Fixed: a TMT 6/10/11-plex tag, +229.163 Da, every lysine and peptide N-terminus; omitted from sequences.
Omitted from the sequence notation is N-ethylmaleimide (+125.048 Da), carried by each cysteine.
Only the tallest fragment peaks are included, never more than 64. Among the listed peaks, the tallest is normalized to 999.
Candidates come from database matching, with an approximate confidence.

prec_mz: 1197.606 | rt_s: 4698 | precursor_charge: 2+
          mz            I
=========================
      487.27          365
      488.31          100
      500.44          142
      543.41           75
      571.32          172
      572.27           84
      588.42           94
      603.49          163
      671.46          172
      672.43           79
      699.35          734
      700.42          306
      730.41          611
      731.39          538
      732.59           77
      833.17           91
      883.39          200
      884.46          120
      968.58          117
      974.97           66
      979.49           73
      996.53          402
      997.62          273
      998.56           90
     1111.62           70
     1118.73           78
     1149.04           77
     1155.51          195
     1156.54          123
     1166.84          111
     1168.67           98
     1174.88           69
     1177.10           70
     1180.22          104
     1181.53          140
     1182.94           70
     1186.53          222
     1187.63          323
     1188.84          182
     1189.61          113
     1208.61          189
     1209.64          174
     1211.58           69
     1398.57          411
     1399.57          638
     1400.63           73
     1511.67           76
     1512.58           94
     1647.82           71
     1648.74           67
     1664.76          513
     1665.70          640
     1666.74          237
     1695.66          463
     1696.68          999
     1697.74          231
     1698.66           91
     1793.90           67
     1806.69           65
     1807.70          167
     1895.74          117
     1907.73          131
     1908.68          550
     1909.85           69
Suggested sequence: VGNAQPSLPDCLDAGDLAQR (probable)
Share of listed intensity explained: 52%
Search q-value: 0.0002
Protein: EH domain-binding protein 1-like protein 1 (Ehbp1l1, Q99MS7)
Protein positions: 1336-1355
Species: Mus musculus
Order taken from the database: V1-N3, P6-S7, P9-D10, C11-D13, A14-D16, L17-R20
Peak labels:
699.35	b5
1665.70	b13 iso1
730.41	y7
1664.76	b13
1695.66	y15
1398.57	y12
996.53	b8
487.27	y4
700.42	b5 iso1
997.62	b8 iso1
1186.53	y10
883.39	b7
1208.61	b10
1209.64	b10 iso1
571.32	b4
671.46	a5
500.44	b3
1907.73	b16
884.46	b7 iso1
968.58	a8
488.31	y4 iso1
572.27	b4 iso1
1511.67	y13
543.41	a4
979.49	b8-NH3
1647.82	b13-NH3
1648.74	b13-NH3 iso1
1806.69	y16-NH3

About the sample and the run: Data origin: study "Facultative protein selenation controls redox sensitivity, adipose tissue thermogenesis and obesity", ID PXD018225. The sample material stems from Mus musculus. Digest: trypsin. The spectra come from LTQ Orbitrap Velos, and fragmentation was by CID. The fragment scans are low resolution (about ±0.5 m/z).